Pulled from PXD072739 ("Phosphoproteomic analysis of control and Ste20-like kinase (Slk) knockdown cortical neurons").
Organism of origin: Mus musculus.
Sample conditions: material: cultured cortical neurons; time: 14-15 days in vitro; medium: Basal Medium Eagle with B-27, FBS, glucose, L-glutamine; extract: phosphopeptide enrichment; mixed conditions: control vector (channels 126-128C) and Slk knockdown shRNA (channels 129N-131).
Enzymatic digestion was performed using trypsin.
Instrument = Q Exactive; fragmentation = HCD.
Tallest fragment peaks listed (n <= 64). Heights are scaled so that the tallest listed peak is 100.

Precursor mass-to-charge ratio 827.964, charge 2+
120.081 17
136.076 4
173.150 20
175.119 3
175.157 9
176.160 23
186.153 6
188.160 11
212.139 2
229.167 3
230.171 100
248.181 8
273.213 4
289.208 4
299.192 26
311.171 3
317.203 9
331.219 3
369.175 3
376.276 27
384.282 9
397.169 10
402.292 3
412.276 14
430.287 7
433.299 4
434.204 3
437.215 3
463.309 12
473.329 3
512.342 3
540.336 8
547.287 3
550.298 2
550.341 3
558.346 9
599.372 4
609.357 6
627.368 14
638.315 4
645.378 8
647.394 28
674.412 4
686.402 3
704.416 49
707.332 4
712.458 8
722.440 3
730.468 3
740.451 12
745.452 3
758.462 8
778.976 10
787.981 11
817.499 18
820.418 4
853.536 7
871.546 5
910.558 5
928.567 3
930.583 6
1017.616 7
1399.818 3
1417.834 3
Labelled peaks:
230.17 → intact tag
369.18 → a1
376.28 → y1
397.17 → b1
412.28 → b2-H3PO4
463.31 → y2
540.34 → b3-H3PO4
550.34 → y3
627.37 → b4-H3PO4
638.32 → b3
647.39 → y4
686.40 → y5-H2O
704.42 → y5
707.33 → b4-H2O
740.45 → b5-H3PO4
778.98 → prec-H3PO4^2
817.50 → y6
820.42 → b5-H2O
853.54 → b6-H3PO4
910.56 → b7-H3PO4
930.58 → y7
1017.62 → y8
Possible peptides: {"[TMT6plex]-S[Phospho]LQSLLGPSSK[TMT6plex]": "secure, 99%"}
Calculated monoisotopic mass: 1653.9108 Da; Cleavages seen: 9 of 10; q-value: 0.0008; Protein's organism: Mus musculus; Observed mass: 1653.913 Da